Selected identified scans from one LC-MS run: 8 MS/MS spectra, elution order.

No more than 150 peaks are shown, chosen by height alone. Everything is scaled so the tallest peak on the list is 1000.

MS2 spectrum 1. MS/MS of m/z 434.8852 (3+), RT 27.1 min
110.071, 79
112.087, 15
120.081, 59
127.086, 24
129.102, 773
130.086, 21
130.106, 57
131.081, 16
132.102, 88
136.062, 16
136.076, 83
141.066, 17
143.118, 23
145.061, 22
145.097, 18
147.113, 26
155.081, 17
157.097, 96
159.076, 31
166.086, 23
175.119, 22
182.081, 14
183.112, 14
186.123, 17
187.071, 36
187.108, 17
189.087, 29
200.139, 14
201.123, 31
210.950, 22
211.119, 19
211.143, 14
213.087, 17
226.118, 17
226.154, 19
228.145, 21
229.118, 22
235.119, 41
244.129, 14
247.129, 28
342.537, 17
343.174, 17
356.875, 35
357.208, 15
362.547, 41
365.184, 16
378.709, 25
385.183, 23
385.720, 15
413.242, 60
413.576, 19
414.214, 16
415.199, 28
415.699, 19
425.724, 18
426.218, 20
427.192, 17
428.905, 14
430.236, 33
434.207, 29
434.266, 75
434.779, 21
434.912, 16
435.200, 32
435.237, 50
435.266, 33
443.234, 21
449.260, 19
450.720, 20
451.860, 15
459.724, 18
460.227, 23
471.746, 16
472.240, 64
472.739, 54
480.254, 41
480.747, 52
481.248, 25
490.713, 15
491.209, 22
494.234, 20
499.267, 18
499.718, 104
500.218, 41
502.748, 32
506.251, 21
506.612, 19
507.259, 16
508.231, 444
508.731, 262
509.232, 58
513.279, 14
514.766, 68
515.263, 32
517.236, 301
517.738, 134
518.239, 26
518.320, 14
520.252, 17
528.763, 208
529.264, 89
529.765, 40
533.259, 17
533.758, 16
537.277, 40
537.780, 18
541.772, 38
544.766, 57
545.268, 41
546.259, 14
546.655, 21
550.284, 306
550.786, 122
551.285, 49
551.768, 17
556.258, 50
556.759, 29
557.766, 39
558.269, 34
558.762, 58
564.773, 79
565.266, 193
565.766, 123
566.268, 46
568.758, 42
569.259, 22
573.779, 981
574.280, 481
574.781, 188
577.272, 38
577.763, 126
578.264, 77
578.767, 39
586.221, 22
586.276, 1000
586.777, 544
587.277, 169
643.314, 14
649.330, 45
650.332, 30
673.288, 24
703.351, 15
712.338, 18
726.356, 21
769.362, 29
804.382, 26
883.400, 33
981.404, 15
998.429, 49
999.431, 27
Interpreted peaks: 132.10 is y1 +L; 247.13 is y2 +D; 804.38 is y7; 480.75 is y8²⁺ +R; 573.78 is y10²⁺ +GE; 157.10 is b2 +GV; 499.27 is b5 +GER; 378.71 is b7²⁺ +TR; 443.23 is b8²⁺ +E; 471.75 is b9²⁺ +G; 528.76 is b10²⁺ +N; 586.28 is b11²⁺ +D; 229.12 is y2-H2O; 564.77 is y10-H2O²⁺; 565.27 is y10-NH3²⁺; 520.25 is b10-NH3²⁺; 577.27 is b11-H2O²⁺; 577.76 is b11-NH3²⁺; 129.10 is a2; 186.12 is a3; 159.08 is int(GE-CO); 187.07 is int(GE); 343.17 is int(GER); 112.09 is imm(R-NH3); 130.11 is a2 M+1; 481.25 is y8²⁺ M+1; 529.26 is b10²⁺ M+1; 529.77 is b10²⁺ M+2; 565.77 is y10-NH3²⁺ M+1; 566.27 is y10-NH3²⁺ M+2; 574.28 is y10²⁺ M+1; 574.78 is y10²⁺ M+2; 578.26 is b11-NH3²⁺ M+1; 578.77 is b11-NH3²⁺ M+2; 586.78 is b11²⁺ M+1; 587.28 is b11²⁺ M+2
Peptide: GVGERTREGNDL (near certain, 99%)
Molecular formula: C51H87N19O21 | Mass error: +1.1 ppm | Precursor neutral mass: 1301.634 Da

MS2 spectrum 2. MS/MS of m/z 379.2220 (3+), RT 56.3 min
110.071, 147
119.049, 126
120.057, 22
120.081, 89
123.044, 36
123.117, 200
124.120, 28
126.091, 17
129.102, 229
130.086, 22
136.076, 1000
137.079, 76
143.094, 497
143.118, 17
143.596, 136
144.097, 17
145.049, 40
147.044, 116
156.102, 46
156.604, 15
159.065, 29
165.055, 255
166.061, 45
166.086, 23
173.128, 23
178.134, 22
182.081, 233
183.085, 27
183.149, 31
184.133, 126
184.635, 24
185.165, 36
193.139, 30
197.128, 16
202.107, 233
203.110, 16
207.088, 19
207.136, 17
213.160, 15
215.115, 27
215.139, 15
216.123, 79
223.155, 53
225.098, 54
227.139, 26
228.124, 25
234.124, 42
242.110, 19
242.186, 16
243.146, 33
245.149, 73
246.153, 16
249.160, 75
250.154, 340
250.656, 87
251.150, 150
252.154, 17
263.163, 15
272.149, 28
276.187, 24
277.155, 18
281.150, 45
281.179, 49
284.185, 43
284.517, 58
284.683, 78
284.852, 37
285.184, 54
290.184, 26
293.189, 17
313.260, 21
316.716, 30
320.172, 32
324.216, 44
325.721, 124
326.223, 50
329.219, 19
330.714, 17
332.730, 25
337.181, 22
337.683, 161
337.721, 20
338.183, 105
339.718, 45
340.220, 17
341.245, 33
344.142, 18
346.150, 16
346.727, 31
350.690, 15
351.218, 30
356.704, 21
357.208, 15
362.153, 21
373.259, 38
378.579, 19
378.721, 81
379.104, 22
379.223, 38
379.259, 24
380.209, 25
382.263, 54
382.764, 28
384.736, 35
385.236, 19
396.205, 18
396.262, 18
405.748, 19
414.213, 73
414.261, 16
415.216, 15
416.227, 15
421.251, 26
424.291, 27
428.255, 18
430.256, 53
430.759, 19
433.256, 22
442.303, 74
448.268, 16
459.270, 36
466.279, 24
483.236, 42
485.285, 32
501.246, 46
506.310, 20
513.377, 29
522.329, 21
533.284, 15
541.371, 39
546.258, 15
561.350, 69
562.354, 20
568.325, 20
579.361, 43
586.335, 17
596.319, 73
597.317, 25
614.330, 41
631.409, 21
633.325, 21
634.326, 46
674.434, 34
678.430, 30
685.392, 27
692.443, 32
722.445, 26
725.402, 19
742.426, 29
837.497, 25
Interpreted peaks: 182.08 is y1 +Y; 281.15 is y2 +V; 522.33 is y4 +KI; 722.45 is y6 +SI; 430.26 is y7²⁺ +H; 277.16 is b2 +YL; 414.21 is b3 +H; 501.25 is b4 +S; 614.33 is b5 +I; 742.43 is b6 +K; 428.26 is b7²⁺ +I; 421.25 is y7-H2O²⁺; 396.21 is b3-H2O; 483.24 is b4-H2O; 596.32 is b5-H2O; 725.40 is b6-NH3; 837.50 is b7-H2O; 249.16 is a2; 586.34 is a5; 379.22 is p³⁺; 320.17 is int(LHS-H2O); 329.22 is int(SIK); 338.18 is int(LHS); 442.30 is int(SIKI); 466.28 is int(HSIK); 110.07 is imm(H); 136.08 is imm(Y); 137.08 is imm(Y) M+1; 183.09 is y1 M+1; 415.22 is b3 M+1; 430.76 is y7²⁺ M+1; 597.32 is b5-H2O M+1
Peptide: YLHSIKIVY (near certain, 99%)
Molecular formula: C56H86N12O13 | Mass error: +0.4 ppm | Precursor neutral mass: 1134.644 Da

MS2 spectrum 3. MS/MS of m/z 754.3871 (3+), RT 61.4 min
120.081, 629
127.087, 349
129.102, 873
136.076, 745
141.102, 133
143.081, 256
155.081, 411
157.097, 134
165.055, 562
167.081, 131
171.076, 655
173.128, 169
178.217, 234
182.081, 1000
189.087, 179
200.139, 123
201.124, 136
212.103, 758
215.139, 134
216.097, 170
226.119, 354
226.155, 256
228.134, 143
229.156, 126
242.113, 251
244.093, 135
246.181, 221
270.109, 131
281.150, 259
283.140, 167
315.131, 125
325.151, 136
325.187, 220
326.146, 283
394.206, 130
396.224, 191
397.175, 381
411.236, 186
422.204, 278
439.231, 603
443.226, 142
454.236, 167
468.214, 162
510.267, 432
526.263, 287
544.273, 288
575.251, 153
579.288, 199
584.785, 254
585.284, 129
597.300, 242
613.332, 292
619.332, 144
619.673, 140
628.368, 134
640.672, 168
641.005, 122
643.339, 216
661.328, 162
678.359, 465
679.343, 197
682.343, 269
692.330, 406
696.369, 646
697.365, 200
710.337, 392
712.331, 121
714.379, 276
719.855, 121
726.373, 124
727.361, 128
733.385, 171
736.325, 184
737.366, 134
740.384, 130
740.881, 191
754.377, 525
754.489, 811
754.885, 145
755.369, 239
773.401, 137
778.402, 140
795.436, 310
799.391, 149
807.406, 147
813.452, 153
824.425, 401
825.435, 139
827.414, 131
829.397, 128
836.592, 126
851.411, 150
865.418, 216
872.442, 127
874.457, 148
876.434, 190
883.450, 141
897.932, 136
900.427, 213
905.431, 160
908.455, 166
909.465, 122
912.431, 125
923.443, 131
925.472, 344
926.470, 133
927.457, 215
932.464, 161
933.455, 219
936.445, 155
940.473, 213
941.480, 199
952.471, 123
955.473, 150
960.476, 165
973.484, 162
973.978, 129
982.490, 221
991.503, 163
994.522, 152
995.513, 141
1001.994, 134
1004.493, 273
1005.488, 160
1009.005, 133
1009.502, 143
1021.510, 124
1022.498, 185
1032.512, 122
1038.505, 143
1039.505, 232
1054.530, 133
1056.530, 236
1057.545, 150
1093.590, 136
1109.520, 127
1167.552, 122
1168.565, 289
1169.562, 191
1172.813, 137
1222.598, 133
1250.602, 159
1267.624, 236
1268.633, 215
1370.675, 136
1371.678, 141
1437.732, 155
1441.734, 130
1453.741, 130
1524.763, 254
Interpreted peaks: 182.08 is y1 +Y; 281.15 is y2 +V; 994.52 is y9; 1093.59 is y10 +V; 212.10 is b2 +NP; 326.15 is b3 +N; 439.23 is b4 +I; 510.27 is b5 +A; 597.30 is b6 +S; 696.37 is b7 +V; 824.43 is b8 +Q; 925.47 is b9 +T; 1168.57 is b11 +NE; 1267.62 is b12 +V; 1437.73 is b14 +GL; 940.47 is b18²⁺; 422.20 is b4-NH3; 579.29 is b6-H2O; 678.36 is b7-H2O; 679.34 is b7-NH3; 807.41 is b8-NH3; 908.46 is b9-NH3; 1021.51 is b10-H2O; 1022.50 is b10-NH3; 1250.60 is b12-NH3; 874.46 is b17-NH3²⁺; 982.49 is b19-NH3²⁺; 411.24 is a4; 315.13 is int(QAD); 325.19 is int(PNI); 396.22 is int(PNIA); 443.23 is int(VQTN); 136.08 is imm(Y); 825.44 is b8 M+1; 909.47 is b9-NH3 M+1; 926.47 is b9 M+1; 1169.56 is b11 M+1; 1268.63 is b12 M+1
Peptide: NPNIASVQTNEVGLKQADTVY (near certain, 99%)
Molecular formula: C97H157N27O35 | Mass error: +2.6 ppm | Precursor neutral mass: 2260.139 Da

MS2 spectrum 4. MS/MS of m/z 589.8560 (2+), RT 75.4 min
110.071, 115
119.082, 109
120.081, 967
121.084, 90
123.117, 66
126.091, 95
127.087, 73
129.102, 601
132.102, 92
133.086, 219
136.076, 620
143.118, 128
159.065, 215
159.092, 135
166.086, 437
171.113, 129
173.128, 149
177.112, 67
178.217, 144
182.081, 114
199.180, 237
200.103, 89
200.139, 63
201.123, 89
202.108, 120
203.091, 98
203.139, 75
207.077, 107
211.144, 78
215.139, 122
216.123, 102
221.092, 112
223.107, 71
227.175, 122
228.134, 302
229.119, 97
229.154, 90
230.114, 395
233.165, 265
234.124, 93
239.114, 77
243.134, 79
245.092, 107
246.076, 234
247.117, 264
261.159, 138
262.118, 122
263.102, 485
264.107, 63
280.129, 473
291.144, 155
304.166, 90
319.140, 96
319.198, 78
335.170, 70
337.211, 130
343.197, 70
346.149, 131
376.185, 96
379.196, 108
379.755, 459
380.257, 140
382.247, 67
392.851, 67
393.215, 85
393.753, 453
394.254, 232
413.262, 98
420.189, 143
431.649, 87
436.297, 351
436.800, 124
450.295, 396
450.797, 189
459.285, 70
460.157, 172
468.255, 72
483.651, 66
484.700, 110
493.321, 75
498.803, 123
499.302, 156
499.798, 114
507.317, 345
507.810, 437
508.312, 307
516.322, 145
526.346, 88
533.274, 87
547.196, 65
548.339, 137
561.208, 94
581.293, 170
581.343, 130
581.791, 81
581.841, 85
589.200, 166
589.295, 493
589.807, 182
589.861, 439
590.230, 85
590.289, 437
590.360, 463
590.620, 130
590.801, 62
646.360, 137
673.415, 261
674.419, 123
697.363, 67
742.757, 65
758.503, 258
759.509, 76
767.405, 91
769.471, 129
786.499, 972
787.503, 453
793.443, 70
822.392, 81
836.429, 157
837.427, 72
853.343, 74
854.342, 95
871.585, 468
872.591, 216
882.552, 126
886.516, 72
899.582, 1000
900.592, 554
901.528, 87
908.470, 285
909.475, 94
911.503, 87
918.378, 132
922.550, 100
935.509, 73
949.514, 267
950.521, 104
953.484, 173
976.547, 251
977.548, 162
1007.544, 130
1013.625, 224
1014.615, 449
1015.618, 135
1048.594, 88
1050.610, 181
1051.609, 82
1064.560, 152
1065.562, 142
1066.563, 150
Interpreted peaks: 166.09 is y1 +F; 280.13 is y2 +N; 393.22 is y3 +I; 922.55 is y7; 1050.61 is y8 +Q; 413.26 is b3 +KQR; 526.35 is b4 +L; 673.42 is b5 +F; 337.21 is b5²⁺; 786.50 is b6 +I; 393.75 is b6²⁺; 899.58 is b7 +I; 450.30 is b7²⁺; 1013.63 is b8 +N; 507.32 is b8²⁺; 262.12 is y2-H2O; 263.10 is y2-NH3; 376.19 is y3-NH3; 769.47 is b6-NH3; 882.55 is b7-NH3; 498.80 is b8-NH3²⁺; 758.50 is a6; 871.59 is a7; 581.34 is p-NH3²⁺; 120.08 is imm(F); 121.08 is imm(F) M+1; 264.11 is y2-NH3 M+1; 394.25 is b6²⁺ M+1; 450.80 is b7²⁺ M+1; 581.84 is p-NH3²⁺ M+1; 674.42 is b5 M+1; 759.51 is a6 M+1; 787.50 is b6 M+1; 872.59 is a7 M+1; 900.59 is b7 M+1; 1051.61 is y8 M+1
Peptide: KQRLFIINF (near certain, 99%)
Molecular formula: C57H91N15O12 | Mass error: +0.2 ppm | Precursor neutral mass: 1177.697 Da

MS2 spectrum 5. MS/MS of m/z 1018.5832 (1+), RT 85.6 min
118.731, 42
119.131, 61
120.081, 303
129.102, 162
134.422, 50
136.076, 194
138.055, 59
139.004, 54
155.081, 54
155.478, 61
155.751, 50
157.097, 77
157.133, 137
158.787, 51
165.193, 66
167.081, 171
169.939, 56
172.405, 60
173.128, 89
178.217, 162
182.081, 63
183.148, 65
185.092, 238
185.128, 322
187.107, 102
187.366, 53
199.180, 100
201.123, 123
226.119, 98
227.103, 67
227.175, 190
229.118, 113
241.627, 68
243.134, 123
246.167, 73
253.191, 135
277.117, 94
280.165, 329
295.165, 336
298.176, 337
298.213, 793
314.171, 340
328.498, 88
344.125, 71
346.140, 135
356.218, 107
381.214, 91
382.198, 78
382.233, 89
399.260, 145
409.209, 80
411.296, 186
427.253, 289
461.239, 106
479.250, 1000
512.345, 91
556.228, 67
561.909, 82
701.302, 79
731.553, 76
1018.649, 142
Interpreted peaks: 182.08 is y1 +Y; 295.17 is y2 +L; 382.20 is y3 +S; 479.25 is y4 +P; 185.13 is b2 +AL; 298.21 is b3 +I; 411.30 is b4 +L; 461.24 is y4-H2O; 157.13 is a2; 280.17 is int(PSL-H2O); 298.18 is int(PSL); 356.22 is int(ILE); 136.08 is imm(Y)
Peptide: ALILEPSLY (near certain, 99%)
Molecular formula: C49H79N9O14 | Mass error: +1.3 ppm | Precursor neutral mass: 1017.576 Da

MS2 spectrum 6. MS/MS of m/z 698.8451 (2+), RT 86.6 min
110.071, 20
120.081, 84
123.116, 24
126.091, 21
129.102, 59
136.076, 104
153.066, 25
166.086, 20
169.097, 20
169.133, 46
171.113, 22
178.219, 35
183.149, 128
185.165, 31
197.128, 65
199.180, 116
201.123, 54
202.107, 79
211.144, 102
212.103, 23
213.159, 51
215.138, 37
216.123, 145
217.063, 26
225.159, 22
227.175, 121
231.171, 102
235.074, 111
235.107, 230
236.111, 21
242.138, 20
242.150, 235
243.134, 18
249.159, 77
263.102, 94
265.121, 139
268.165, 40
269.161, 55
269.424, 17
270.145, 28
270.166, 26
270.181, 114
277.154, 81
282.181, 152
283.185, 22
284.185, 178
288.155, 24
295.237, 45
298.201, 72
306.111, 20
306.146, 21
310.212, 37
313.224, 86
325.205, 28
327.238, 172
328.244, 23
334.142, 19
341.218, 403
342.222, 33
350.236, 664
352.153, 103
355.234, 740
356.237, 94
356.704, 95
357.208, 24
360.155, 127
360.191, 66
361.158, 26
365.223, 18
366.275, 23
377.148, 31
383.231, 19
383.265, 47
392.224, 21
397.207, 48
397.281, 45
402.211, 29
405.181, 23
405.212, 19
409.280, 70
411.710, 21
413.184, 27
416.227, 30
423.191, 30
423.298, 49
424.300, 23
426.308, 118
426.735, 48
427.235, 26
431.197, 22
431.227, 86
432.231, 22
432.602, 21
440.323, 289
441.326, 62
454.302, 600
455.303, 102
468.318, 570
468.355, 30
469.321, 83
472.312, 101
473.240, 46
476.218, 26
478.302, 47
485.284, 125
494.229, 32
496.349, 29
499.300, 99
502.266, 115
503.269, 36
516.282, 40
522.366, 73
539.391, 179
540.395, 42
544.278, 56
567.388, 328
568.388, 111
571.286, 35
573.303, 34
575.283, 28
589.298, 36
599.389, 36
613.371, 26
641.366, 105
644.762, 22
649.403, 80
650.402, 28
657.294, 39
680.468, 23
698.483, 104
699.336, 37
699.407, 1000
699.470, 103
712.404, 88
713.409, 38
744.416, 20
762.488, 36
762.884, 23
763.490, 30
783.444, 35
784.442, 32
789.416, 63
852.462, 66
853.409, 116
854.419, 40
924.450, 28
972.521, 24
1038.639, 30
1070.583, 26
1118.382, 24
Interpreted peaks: 265.12 is y2 +M[+15.9949]V; 352.15 is y3 +S; 423.19 is y4 +A; 494.23 is y5 +A; 657.29 is y6 +Y; 853.41 is y8 +PV; 924.45 is y9 +A; 263.10 is b2 +DF; 360.16 is b3 +P; 473.24 is b4 +I; 544.28 is b5 +A; 201.12 is y2-CH4SO; 288.16 is y3-CH4SO; 334.14 is y3-H2O; 405.18 is y4-H2O; 476.22 is y5-H2O; 789.42 is y8-CH4SO; 1070.58 is y11-CH4SO; 235.11 is a2; 516.28 is a5; 120.08 is imm(F); 136.08 is imm(Y); 236.11 is a2 M+1; 361.16 is b3 M+1; 854.42 is y8 M+1
Peptide: DFPIAPVYAASM[+15.9949]V (very likely, 90%)
Molecular formula: C65H97N13O19S | Mass error: +0.9 ppm | Precursor neutral mass: 1395.676 Da

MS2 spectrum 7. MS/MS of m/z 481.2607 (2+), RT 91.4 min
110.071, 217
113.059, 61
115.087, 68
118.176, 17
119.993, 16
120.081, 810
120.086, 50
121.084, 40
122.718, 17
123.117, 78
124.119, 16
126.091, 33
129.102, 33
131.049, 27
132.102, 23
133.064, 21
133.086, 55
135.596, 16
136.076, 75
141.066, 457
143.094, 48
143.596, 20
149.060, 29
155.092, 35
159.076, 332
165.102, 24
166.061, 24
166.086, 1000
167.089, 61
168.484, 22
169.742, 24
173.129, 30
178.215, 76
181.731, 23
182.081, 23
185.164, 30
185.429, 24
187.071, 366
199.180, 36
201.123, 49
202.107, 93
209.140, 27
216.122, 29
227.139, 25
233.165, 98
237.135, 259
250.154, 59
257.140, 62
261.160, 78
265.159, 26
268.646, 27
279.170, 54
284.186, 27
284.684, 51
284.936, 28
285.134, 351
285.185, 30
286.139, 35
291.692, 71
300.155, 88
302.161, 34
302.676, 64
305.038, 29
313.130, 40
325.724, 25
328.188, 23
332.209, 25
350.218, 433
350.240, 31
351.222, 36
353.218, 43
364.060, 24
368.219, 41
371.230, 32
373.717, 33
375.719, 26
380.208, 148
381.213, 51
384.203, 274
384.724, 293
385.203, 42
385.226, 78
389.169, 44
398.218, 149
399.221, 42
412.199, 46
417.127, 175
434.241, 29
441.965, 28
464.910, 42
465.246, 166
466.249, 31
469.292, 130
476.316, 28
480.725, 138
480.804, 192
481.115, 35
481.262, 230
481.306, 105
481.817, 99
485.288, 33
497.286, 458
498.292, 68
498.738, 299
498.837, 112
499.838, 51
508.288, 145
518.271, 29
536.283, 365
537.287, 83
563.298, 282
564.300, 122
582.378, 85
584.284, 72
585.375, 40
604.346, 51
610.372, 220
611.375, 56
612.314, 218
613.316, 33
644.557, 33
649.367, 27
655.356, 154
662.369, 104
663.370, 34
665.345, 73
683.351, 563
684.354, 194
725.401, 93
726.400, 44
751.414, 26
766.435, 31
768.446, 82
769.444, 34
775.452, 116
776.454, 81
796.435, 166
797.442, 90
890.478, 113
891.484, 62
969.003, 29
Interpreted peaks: 166.09 is y1 +F; 279.17 is y2 +L; 563.30 is y4 +HF; 662.37 is y5 +V; 775.45 is y6 +L; 890.48 is y7 +D; 187.07 is b2 +AD; 300.16 is b3 +L; 536.28 is b5 +VH; 268.65 is b5²⁺; 683.35 is b6 +F; 796.44 is b7 +L; 261.16 is y2-H2O; 518.27 is b5-H2O; 665.35 is b6-H2O; 159.08 is a2; 508.29 is a5; 655.36 is a6; 481.26 is p²⁺; 328.19 is int(DLV); 350.22 is int(LVH); 384.20 is int(VHF); 398.22 is int(HFL); 465.25 is int(DLVH); 497.29 is int(LVHF); 110.07 is imm(H); 120.08 is imm(F); 121.08 is imm(F) M+1; 167.09 is y1 M+1; 351.22 is int(LVH) M+1; 385.20 is int(VHF) M+1; 399.22 is int(HFL) M+1; 466.25 is int(DLVH) M+1; 498.29 is int(LVHF) M+1; 537.29 is b5 M+1; 564.30 is y4 M+1; 663.37 is y5 M+1; 684.35 is b6 M+1; 776.45 is y6 M+1; 797.44 is b7 M+1; 891.48 is y7 M+1
Peptide: ADLVHFLF (near certain, 99%)
Molecular formula: C48H68N10O11 | Mass error: -0.1 ppm | Precursor neutral mass: 960.507 Da

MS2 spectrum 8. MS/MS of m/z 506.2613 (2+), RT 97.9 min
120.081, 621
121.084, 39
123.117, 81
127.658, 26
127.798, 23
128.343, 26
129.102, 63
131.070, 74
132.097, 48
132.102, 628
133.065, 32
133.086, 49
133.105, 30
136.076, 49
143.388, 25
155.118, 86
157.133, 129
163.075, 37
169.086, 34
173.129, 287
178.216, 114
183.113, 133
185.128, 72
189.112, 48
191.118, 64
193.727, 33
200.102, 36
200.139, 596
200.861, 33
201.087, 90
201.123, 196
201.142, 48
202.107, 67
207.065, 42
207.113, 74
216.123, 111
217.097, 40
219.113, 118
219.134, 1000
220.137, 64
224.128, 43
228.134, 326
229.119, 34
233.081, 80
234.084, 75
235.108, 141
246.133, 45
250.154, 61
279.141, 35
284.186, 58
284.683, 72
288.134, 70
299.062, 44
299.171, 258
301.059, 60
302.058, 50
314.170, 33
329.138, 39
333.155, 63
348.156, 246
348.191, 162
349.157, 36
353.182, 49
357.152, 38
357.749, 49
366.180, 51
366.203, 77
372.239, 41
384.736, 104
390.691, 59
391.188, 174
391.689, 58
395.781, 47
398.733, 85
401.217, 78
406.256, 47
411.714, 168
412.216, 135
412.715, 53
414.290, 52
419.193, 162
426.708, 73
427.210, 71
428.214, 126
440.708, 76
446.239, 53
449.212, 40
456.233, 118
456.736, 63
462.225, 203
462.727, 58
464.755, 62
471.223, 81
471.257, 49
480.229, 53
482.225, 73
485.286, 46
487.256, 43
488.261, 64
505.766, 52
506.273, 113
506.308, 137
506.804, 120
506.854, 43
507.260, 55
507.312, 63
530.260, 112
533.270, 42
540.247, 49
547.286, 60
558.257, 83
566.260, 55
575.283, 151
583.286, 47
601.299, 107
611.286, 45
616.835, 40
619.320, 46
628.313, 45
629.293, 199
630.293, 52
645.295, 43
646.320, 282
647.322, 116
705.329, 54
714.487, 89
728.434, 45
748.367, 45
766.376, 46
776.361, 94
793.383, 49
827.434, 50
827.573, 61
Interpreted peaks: 132.10 is y1 +L; 219.13 is y2 +S; 366.20 is y3 +F; 228.13 is b2 +NL; 299.17 is b3 +A; 428.21 is b4 +E; 575.28 is b5 +F; 646.32 is b6 +A; 793.38 is b7 +F; 201.12 is y2-H2O; 348.19 is y3-H2O; 766.38 is y7-H2O; 558.26 is b5-NH3; 628.31 is b6-H2O; 629.29 is b6-NH3; 776.36 is b7-NH3; 200.14 is a2; 547.29 is a5; 157.13 is int(LA-CO); 185.13 is int(LA); 191.12 is int(FA-CO); 201.09 is int(AE); 207.11 is int(FS-CO); 217.10 is int(FS-H2O); 219.11 is int(FA); 235.11 is int(FS); 314.17 is int(LAE); 348.16 is int(AEF); 366.18 is int(FAF); 419.19 is int(AEFA); 120.08 is imm(F); 121.08 is imm(F) M+1; 133.11 is y1 M+1; 220.14 is y2 M+1; 349.16 is int(AEF) M+1; 630.29 is b6-NH3 M+1; 647.32 is b6 M+1
Peptide: NLAEFAFSL (near certain, 99%)
Molecular formula: C48H70N10O14 | Mass error: +0.7 ppm | Precursor neutral mass: 1010.508 Da

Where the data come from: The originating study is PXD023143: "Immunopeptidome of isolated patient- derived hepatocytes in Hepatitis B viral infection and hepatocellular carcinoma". The analysed material came from Homo sapiens. Sample conditions: extract: HLA-I bound peptides (immunoprecipitation). Digestion: none; peptides measured without protease treatment. Fragmentation: HCD; instrument: Orbitrap Fusion Lumos.